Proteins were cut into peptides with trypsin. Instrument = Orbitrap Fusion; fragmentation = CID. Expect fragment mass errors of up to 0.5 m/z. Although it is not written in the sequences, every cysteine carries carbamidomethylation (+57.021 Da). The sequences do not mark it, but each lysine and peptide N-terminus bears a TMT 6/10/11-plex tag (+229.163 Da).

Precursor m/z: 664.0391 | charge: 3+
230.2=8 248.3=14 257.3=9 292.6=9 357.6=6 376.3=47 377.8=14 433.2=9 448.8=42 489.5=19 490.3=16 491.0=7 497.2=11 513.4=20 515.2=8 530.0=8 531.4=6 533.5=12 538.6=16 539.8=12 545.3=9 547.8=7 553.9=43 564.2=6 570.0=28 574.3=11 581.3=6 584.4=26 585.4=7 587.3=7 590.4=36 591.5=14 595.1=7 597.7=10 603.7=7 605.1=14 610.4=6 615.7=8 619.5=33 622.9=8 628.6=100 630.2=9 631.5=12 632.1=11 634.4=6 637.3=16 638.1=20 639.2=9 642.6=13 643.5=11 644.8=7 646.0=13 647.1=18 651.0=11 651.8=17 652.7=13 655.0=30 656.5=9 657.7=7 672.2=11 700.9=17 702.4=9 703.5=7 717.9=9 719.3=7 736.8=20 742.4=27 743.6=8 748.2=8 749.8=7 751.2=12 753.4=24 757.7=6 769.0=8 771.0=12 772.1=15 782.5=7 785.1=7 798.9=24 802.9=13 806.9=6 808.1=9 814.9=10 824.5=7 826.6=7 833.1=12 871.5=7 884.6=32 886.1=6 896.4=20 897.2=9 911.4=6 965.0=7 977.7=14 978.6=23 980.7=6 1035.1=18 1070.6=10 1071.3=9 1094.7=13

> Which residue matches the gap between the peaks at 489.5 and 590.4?
The observed gap, 100.9, agrees with the residue mass of threonine (T), 101.0.

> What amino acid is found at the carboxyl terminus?
The residue is lysine (K).

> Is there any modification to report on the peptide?
None.

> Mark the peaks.
376.3 y(1) +K
489.5 y(2) +L
590.4 y(3) +T
753.4 y(4) +Y
884.6 y(5) +M
1094.7 y(7) +PL
547.8 y(7)(2+)
605.1 y(8)(2+) +N
574.3 b(3) +ALC
782.5 b(5) +AH
896.4 b(6) +N
448.8 b(6)(2+)
497.2 b(7)(2+) +P
553.9 b(8)(2+) +L
619.5 b(9)(2+) +M
700.9 b(10)(2+) +Y
808.1 b(12)(2+) +TL
591.5 y(3)+i
897.2 b(6)+i

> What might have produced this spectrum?
ALCAHNPLMYTLK
Match confidence: 0.99

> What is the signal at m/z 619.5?
The signal at m/z 619.5 corresponds to b(9)(2+), namely the first 9 residues (ALCAHNPLM), charge 2+.

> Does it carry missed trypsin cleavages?
No, none.